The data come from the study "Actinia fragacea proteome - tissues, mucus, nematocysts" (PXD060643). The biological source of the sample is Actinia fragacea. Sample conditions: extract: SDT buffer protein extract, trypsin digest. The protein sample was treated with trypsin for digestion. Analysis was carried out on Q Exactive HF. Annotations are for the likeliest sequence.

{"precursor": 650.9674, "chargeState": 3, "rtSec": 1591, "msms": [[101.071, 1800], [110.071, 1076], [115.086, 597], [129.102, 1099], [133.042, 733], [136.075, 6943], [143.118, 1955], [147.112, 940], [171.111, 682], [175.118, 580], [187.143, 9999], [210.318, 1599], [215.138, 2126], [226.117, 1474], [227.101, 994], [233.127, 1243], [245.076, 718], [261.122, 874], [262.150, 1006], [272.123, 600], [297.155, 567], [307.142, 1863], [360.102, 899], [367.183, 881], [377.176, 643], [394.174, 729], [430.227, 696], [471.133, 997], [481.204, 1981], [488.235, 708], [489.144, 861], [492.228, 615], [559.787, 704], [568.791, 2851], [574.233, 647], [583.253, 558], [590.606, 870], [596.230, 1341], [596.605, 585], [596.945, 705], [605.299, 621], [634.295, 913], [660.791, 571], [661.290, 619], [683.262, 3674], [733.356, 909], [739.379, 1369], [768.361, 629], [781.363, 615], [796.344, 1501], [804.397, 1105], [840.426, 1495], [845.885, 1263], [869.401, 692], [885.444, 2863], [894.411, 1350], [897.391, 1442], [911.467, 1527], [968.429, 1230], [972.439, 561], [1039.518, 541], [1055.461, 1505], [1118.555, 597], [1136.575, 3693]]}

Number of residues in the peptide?
17 amino acid residues.

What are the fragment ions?
y1	147.112
y2	307.142
y3	394.174
y4	481.204
y5	596.230
y6	683.262
y7	796.344
y8	897.391
y9	968.429
y10	1055.461
y12 2+	660.791
y14 2+	781.363
y15 2+	845.885
y16 2+	894.411
y16 3+	596.605
b2	261.122
b6	768.361
b8 2+	492.228
y1-H2O	129.102
y11-H2O 2+	583.253
a2	233.127
internal-PELQH	605.299
internal-PELQHQ	733.356
immonium Q	101.071
immonium H	110.071
immonium C(cam)	133.042
immonium Y	136.075
y16 3+ iso1	596.945
y12 2+ iso1	661.290

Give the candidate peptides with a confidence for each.
YPELQHQSATLSDSSC(+57.02)K
Confidence in the match: 99%
Likely also present: TIEDEDLPQATGAAQHQK, 3+, precursor 651.32. Ions: b2 215.138, y7 739.379, y8 840.426, y9 911.467, y10 1039.518, y11 1136.575